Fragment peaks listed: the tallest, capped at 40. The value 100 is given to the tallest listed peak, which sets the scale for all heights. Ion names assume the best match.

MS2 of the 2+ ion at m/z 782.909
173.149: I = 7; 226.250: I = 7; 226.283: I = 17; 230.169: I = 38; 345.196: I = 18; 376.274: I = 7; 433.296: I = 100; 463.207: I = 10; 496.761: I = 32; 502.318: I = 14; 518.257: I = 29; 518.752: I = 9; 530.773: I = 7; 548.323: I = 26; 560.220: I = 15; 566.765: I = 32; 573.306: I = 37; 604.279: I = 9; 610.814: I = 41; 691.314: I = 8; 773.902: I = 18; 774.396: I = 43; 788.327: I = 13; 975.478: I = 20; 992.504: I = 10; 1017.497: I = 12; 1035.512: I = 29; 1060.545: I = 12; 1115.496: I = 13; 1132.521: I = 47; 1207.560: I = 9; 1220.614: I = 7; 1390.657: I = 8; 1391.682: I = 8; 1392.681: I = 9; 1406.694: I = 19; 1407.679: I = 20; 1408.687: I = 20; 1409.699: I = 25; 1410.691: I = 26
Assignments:
m/z 230.17: cleaved tag
m/z 345.20: b1
m/z 376.27: y1
m/z 433.30: y2
m/z 496.76: y6++
m/z 548.32: y3
m/z 560.22: DQC(cam)R internal
m/z 566.77: b7++
m/z 573.31: b3
m/z 610.81: y8++
m/z 773.90: precursor-H2O++
m/z 774.40: precursor-NH3++
m/z 975.48: y6-NH3
m/z 992.50: y6
m/z 1017.50: b6
m/z 1115.50: b7-NH3
m/z 1132.52: b7
m/z 1220.61: y8
Leading candidate: (tmt)-DLDQC(cam)RDGK(tmt)
Reliability: firm
Close rivals: none close
Mods: a TMT 6/10/11-plex tag on the N-terminus, carbamidomethylation on C5 and a TMT 6/10/11-plex tag on K9 | Formula: C58[13C]8H111N17[15N]2O22S | Monoisotopic mass: 1563.8081 Da | Bonds covered: 5 of 8 | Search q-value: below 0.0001 | Order not shown by the fragments: L2-D3, Q4-R6

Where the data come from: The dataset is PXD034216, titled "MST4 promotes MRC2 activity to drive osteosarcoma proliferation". Sample organism: Homo sapiens. The sample: strain: SaOS-2; material: osteosarcoma cells; tmt mix: MST4 overexpression and empty vector control, three replicates each. The proteins underwent trypsin digestion. The measurements used Orbitrap Fusion as the mass spectrometer and HCD for fragmentation.